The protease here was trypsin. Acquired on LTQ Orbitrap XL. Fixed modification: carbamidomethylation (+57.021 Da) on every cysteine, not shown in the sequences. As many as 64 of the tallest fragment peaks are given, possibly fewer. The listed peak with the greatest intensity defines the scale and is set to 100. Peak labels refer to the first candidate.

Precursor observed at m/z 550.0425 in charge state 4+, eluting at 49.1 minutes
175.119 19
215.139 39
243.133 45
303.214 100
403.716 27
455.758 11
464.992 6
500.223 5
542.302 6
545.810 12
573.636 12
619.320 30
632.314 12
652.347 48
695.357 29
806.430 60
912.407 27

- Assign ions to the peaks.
  175.119 y1; 303.214 y2; 652.347 y5; 806.430 y7; 403.716 y7 2+; 545.810 y10 2+; 573.636 y15 3+; 619.320 y16 3+; 695.357 y18 3+; 243.133 b2; 632.314 b11 2+; 215.139 a2

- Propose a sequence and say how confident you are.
  IEVHLRDEN(deam)GVKPGPHDKR [probable]